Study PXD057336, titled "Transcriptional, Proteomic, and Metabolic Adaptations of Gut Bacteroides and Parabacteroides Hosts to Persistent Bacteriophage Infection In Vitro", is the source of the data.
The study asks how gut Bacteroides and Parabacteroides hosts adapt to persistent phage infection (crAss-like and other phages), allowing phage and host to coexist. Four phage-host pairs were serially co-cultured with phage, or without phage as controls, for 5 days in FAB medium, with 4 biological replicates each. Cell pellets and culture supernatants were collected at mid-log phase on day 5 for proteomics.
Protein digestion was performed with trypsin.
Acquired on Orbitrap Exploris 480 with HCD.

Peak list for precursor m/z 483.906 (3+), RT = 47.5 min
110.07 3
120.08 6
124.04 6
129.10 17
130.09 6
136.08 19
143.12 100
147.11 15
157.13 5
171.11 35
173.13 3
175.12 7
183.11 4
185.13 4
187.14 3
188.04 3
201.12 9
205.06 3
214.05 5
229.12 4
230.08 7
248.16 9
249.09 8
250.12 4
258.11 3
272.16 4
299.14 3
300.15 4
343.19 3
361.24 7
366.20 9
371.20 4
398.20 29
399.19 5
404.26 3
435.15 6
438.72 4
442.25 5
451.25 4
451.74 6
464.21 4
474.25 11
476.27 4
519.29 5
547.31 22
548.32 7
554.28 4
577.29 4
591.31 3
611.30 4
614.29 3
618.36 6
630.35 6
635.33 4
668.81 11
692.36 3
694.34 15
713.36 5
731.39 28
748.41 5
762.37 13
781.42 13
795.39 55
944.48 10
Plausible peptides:
1) LDNYYYVDKTR - 99%
PTMs: none | Molecular formula: C66H96N16O21 | Calculated monoisotopic mass: 1448.6936 Da | Matched intensity: 15% | Bonds covered: 9 of 10 | Precursor neutral mass: 1448.696 Da | Residues whose order the peaks leave open: K9-T10
Peak annotations: y1 at 175.12, y3 at 404.26, y4 at 519.29, y5 at 618.36, y6 at 781.42, y7 at 944.48, y8 2+ at 554.28, y9 2+ at 611.30, y10 2+ at 668.81, b2 at 229.12, a2 at 201.12, immonium Y at 136.08
Likely interfering peptide: AVTM(+15.99)ADITK, 2+, precursor 483.25. Ions: y1 at 147.11, b2 at 171.11, y2 at 248.16, b3 at 272.16, y3 at 361.24, y4 at 476.27, y5 at 547.31, y6 at 694.34, y7 at 795.39